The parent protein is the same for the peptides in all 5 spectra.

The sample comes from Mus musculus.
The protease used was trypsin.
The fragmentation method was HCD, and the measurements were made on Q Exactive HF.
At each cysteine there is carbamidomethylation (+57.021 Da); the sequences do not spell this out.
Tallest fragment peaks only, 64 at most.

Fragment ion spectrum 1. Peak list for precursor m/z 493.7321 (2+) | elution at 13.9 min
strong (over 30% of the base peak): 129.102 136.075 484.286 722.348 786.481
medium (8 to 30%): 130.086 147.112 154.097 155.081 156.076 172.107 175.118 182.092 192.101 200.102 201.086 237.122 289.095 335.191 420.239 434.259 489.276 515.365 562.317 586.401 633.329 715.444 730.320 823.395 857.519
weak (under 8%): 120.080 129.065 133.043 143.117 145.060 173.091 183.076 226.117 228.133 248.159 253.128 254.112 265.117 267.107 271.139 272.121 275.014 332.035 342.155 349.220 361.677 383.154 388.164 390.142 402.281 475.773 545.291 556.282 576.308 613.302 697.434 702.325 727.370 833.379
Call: YTCQVSTK (0.99)
Annotated peaks: 129.10 -> y1-H2O, 130.09 -> y1-NH3, 133.04 -> immonium C(cam), 136.08 -> immonium Y, 147.11 -> y1, 237.12 -> a2, 248.16 -> y2, 265.12 -> b2, 335.19 -> y3, 361.68 -> y6++, 388.16 -> internal CQV, 390.14 -> internal TCQ, 434.26 -> y4, 545.29 -> y5-NH3, 562.32 -> y5, 722.35 -> y6, 823.40 -> y7

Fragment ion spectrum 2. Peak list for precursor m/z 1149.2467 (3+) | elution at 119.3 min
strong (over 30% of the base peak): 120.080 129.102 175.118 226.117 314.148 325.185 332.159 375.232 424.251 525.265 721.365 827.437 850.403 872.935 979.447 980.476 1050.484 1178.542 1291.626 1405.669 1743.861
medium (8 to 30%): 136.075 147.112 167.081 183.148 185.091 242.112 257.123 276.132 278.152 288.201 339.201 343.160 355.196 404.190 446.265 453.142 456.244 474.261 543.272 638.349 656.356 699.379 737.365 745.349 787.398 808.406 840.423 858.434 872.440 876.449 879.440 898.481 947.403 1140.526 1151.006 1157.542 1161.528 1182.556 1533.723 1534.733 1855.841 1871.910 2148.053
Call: TSATLSIMAPQVVFQQPLQNLQAEEGSMASLR (0.99)
Annotated peaks: 120.08 -> immonium F, 175.12 -> y1, 226.12 -> internal PQ, 242.11 -> b3-H2O, 257.12 -> internal QQ, 276.13 -> internal FQ, 288.20 -> y2, 325.19 -> internal PQV, 339.20 -> internal QPL, 343.16 -> b4-H2O, 375.23 -> y3, 404.19 -> internal FQQ, 424.25 -> internal PQVV, 446.27 -> y4, 456.24 -> b5-H2O, 474.26 -> b5, 543.27 -> b6-H2O, 656.36 -> b7-H2O, 699.38 -> internal PQVVFQ, 721.37 -> y7, 787.40 -> b8-H2O, 850.40 -> y8, 858.43 -> b9-H2O, 872.44 -> y16++, 872.94 -> y16++ M+1, 876.45 -> b9, 979.45 -> y9, 1050.48 -> y10, 1161.53 -> y11-NH3, 1178.54 -> y11, 1291.63 -> y12, 1405.67 -> y13, 1533.72 -> y14, 1534.73 -> y14 M+1, 1743.86 -> y16, 1871.91 -> y17

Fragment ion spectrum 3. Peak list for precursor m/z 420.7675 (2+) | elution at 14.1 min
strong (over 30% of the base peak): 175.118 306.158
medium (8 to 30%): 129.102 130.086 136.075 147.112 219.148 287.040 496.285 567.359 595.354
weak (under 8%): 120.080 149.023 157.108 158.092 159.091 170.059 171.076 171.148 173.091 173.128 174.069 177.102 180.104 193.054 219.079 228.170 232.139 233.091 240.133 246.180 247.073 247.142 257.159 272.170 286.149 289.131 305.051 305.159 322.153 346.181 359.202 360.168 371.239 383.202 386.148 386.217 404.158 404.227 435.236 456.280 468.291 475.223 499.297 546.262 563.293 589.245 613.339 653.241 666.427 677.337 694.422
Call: REPLVVK (0.95)
Annotated peaks: 129.10 -> y1-H2O, 130.09 -> y1-NH3, 147.11 -> y1, 228.17 -> y2-H2O, 240.13 -> b4-NH3++, 246.18 -> y2, 286.15 -> b2, 383.20 -> b3, 468.29 -> a4, 496.29 -> b4, 567.36 -> a5, 595.35 -> b5, 666.43 -> a6, 694.42 -> b6

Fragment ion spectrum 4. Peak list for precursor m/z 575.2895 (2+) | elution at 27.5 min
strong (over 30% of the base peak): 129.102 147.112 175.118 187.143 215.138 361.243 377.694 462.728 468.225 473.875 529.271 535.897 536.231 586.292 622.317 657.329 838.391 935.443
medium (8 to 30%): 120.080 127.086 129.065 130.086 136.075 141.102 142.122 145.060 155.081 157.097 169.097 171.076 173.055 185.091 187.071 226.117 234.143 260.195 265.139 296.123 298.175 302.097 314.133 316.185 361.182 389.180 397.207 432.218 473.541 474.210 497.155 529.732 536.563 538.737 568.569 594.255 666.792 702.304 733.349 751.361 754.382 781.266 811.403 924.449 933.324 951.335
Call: ITPSEPQYSK (0.99)
Annotated peaks: 129.10 -> y1-H2O, 130.09 -> y1-NH3, 136.08 -> immonium Y, 147.11 -> y1, 187.14 -> a2, 215.14 -> b2, 234.14 -> y2, 296.12 -> internal PSE-H2O, 314.13 -> internal PSE, 389.18 -> internal PQY, 397.21 -> y3, 468.23 -> y8++, 622.32 -> y5, 702.30 -> internal PSEPQY, 733.35 -> y6-H2O, 751.36 -> y6, 838.39 -> y7, 935.44 -> y8

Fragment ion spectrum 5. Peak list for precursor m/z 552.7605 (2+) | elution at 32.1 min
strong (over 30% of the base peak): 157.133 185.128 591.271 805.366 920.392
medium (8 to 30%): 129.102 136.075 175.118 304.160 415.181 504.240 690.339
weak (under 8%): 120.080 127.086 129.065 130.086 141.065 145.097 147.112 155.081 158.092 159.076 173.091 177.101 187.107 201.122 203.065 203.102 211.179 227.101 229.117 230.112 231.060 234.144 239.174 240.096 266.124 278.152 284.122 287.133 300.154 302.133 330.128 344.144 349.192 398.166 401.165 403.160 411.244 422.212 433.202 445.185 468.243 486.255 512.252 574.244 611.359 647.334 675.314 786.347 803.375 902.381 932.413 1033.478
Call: ALDDVSAEER (0.99)
Annotated peaks: 141.07 -> internal SA-H2O, 157.13 -> a2, 158.09 -> y1-NH3, 159.08 -> internal SA, 175.12 -> y1, 185.13 -> b2, 187.11 -> internal VS, 201.12 -> internal LD-CO, 203.07 -> internal DD-CO, 229.12 -> internal LD, 231.06 -> internal DD, 287.13 -> y2-NH3, 300.15 -> b3, 304.16 -> y2, 330.13 -> internal DDV, 344.14 -> internal LDD, 415.18 -> b4, 433.20 -> y3, 504.24 -> y4, 574.24 -> y5-NH3, 591.27 -> y5, 690.34 -> y6, 805.37 -> y7, 902.38 -> y8-H2O, 920.39 -> y8, 1033.48 -> y9
Apparently also in the isolation window: ATEQYYAMK/2 at m/z 552.75, with 147.11 -> y1, 173.09 -> b2, 278.15 -> y2, 302.13 -> b3, 349.19 -> y3, 512.25 -> y4, 675.31 -> y5, 803.38 -> y6, 932.41 -> y7

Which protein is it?
Obscurin (Obscn, A2AAJ9).